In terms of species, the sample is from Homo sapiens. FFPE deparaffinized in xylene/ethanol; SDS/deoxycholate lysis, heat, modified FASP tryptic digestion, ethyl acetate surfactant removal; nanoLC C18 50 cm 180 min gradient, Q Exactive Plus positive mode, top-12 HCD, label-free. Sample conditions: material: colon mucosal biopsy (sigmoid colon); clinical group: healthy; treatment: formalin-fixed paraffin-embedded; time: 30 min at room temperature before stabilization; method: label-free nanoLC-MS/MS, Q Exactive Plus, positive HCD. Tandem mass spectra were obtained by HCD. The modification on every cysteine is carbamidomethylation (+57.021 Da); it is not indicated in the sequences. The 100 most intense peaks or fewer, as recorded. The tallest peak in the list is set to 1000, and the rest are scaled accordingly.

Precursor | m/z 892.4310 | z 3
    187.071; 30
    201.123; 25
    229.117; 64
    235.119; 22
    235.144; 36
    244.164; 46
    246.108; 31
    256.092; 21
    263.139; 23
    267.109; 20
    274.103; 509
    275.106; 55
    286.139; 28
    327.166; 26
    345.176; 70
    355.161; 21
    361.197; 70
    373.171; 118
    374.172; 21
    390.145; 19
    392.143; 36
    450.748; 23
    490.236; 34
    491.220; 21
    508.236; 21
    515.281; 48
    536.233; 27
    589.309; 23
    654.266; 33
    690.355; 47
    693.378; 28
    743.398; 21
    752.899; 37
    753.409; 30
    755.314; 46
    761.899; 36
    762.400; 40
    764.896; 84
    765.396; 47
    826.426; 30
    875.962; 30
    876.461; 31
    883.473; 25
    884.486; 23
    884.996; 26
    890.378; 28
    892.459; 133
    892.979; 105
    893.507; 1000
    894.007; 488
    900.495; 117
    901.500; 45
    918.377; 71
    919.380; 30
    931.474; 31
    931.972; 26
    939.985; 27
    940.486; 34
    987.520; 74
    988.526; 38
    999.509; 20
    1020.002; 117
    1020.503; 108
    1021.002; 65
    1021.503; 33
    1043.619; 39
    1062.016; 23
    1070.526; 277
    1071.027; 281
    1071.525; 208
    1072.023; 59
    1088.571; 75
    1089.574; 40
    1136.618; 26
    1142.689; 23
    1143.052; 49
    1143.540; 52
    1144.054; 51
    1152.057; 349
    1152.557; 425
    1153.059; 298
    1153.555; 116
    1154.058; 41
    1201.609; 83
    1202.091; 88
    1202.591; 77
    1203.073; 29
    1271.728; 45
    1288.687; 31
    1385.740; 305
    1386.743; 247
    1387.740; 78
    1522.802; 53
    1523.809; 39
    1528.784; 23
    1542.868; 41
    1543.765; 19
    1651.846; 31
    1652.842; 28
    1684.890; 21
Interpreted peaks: [(361.197, "y2 +WR"), (490.236, "y3 +E"), (589.309, "y4 +V"), (690.355, "y5 +T"), (900.495, "y7 +PL"), (450.748, "y7^2+"), (987.520, "y8 +S"), (1088.571, "y9 +T"), (1288.687, "y11 +SL"), (1385.740, "y12 +P"), (693.378, "y12^2+"), (1522.802, "y13 +H"), (761.899, "y13^2+"), (1651.846, "y14 +E"), (826.426, "y14^2+"), (875.962, "y15^2+ +V"), (939.985, "y16^2+ +Q"), (1020.002, "y17^2+ +C"), (1070.526, "y18^2+ +T"), (1152.057, "y19^2+ +Y"), (1201.609, "y20^2+ +V"), (274.103, "b3 +SGE"), (373.171, "b4 +V"), (536.233, "b5 +Y"), (883.473, "y7-NH3"), (752.899, "y13-H2O^2+"), (931.474, "y16-NH3^2+"), (1062.016, "y18-NH3^2+"), (1143.052, "y19-H2O^2+"), (1143.540, "y19-NH3^2+"), (256.092, "b3-H2O"), (355.161, "b4-H2O"), (246.108, "a3"), (345.176, "a4"), (508.236, "a5"), (187.071, "int(GE)"), (201.123, "int(SL)"), (229.117, "int(EV)"), (235.119, "int(HP)"), (235.144, "int(VY-CO)"), (263.139, "int(VY)"), (267.109, "int(EH)"), (286.139, "int(GEV)"), (390.145, "int(TCQ)"), (275.106, "b3 13C"), (374.172, "b4 13C"), (762.400, "y13^2+ 13C"), (876.461, "y15^2+ 13C"), (901.500, "y7 13C"), (931.972, "y16-NH3^2+ 13C"), (940.486, "y16^2+ 13C"), (988.526, "y8 13C"), (1020.503, "y17^2+ 13C"), (1021.002, "y17^2+ 13C2"), (1021.503, "y17^2+ 13C3"), (1071.027, "y18^2+ 13C"), (1071.525, "y18^2+ 13C2"), (1072.023, "y18^2+ 13C3"), (1089.574, "y9 13C"), (1152.557, "y19^2+ 13C"), (1153.059, "y19^2+ 13C2"), (1153.555, "y19^2+ 13C3"), (1386.743, "y12 13C"), (1387.740, "y12 13C2"), (1523.809, "y13 13C"), (1652.842, "y14 13C")]
Matches:
#1 SGEVYTCQVEHPSLTSPLTVEWR - confident
PTMs: only the fixed ones
Molecular formula: C117H179N31O39S
Bond coverage: 17 of 22
Residues whose order the peaks leave open: S1-E3, S13-L14, P17-L18, W22-R23